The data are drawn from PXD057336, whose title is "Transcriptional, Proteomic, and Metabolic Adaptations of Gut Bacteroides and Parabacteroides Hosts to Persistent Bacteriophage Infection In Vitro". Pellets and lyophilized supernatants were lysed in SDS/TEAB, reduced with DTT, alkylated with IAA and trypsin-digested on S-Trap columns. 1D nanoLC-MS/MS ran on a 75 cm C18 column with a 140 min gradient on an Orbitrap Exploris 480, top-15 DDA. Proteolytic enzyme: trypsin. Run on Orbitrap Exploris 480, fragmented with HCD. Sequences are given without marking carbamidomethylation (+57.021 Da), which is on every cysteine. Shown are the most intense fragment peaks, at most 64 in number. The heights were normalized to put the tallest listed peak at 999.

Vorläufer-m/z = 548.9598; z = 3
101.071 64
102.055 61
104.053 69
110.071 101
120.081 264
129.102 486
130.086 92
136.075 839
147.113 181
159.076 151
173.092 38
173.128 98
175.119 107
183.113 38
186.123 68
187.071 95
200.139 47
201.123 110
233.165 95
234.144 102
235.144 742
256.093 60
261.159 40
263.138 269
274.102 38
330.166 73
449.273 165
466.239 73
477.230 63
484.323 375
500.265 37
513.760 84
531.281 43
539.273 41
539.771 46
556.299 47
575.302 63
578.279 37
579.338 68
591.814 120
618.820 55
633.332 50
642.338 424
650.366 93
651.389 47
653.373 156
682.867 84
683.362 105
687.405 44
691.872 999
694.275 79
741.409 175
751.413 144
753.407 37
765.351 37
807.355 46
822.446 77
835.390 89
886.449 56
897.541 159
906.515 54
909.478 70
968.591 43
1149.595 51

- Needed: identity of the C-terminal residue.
  Lysine [K].

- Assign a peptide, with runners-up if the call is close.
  {"YVVTALDRLHNESK": 0.90, "YVVTALDRIHNESK": 0.10}

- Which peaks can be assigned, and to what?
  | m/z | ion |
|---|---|
| 102.06 | immonium E |
| 110.07 | immonium H |
| 129.10 | y1-H2O |
| 130.09 | y1-NH3 |
| 136.08 | immonium Y |
| 147.11 | y1 |
| 173.09 | y3-H2O(2+) |
| 173.13 | int(VT-CO) |
| 183.11 | int(VT-H2O) |
| 201.12 | int(VT) |
| 234.14 | y2 |
| 235.14 | a2 |
| 263.14 | b2 |
| 477.23 | y4 |
| 556.30 | y9(2+) |
| 591.81 | y10(2+) |
| 633.33 | b11-NH3(2+) |
| 642.34 | y11(2+) |
| 682.87 | y12-H2O(2+) |
| 683.36 | y12-NH3(2+) |
| 691.87 | y12(2+) |
| 741.41 | y13(2+) |

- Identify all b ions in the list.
  b2.

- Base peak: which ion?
  m/z 691.872 is due to y12(2+), that is, the last 12 residues (VTALDRLHNESK), charge 2+.

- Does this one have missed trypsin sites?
  1 missed: after R8.

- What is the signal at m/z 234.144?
  The ion y2 gives the peak at m/z 234.144; it corresponds to the last 2 residues (SK), charge 1+.